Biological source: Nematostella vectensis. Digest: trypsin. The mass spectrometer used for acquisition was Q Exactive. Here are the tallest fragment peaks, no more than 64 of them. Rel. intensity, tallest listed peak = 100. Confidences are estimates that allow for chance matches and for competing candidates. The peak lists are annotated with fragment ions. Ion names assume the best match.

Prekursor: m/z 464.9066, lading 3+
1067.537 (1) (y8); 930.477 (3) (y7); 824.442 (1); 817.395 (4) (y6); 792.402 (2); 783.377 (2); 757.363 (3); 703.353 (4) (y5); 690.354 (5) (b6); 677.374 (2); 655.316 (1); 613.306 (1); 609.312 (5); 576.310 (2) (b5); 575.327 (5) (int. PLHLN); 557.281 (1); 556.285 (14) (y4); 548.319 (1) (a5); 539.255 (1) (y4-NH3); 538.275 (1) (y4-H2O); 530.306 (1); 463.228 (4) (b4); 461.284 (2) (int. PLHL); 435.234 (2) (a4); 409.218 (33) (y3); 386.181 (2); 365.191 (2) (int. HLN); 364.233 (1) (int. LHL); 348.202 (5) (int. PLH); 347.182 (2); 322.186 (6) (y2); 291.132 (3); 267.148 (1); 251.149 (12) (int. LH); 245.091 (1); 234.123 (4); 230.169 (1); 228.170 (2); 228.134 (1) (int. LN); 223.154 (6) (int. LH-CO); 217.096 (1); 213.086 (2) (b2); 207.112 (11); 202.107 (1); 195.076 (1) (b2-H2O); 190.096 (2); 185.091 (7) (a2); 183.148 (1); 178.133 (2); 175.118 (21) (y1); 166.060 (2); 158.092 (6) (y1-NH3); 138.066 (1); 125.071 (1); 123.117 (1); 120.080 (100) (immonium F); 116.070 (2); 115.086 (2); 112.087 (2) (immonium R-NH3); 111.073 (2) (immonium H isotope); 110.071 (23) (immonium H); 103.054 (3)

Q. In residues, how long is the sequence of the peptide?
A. The peptide is 11 residues long.

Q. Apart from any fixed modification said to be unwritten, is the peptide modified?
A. Nope.

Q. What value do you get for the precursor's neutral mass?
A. 1391.698 Da; that is (m/z − 1.00728) times 3.

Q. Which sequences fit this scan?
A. DPLHLNFFSFR (near certain)

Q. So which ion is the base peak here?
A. m/z 120.080 is due to immonium F, that is, the immonium ion of phenylalanine.

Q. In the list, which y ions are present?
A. y1, y2, y3, y4, y5, y6, y7 and y8.

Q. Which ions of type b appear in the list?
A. b2, b4, b5 and b6.

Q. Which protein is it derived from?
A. ZU5 domain-containing protein (NEMVEDRAFT_v1g92223, A7RSW5), residues 418 to 428; it is shared, with other genes numbering 1.